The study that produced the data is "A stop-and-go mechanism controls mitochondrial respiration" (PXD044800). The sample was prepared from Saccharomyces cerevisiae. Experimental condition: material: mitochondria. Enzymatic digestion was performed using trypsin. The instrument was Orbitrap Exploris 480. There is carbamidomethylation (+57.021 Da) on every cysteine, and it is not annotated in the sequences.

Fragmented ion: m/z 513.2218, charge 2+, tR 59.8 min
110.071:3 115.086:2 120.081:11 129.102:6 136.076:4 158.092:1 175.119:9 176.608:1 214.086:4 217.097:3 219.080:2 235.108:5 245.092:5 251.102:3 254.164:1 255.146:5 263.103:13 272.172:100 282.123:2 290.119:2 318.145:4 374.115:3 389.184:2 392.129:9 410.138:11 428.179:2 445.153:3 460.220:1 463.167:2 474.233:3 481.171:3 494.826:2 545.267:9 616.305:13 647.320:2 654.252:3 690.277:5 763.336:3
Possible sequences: {"[Formyl]-SFM[Oxidation]AASDPR": "probable", "S[Formyl]FM[Oxidation]AASDPR": "outside chance"}
The fragments leave the site open.
Mods: formylation on the N-terminus and oxidation on M3; Chemical formula: C42H64N12O16S; Calculated mass: 1024.4284 Da; Error: +0.6 ppm; Share of listed intensity explained: 81%; Bond coverage: 6 of 8; Organism: Saccharomyces cerevisiae; Neutral mass: 1024.429 Da; Stretches of unproven order: S1-F2, S6-D7
Assigned peaks (top candidate): y2 (272.172); y6 (616.305); b2 (263.103); b3 (410.138); imm(F) (120.081); y1 (175.119); b3-H2O (392.129); y5 (545.267); y2-NH3 (255.146); b2-H2O (245.092); b7-CH4SO (690.277); a2 (235.108); b4 (481.171); y7 (763.336); y4 (474.233); int(M[Oxidation]A) (219.080); int(M[Oxidation]AA) (290.119); b4-H2O (463.167); y1-NH3 (158.092)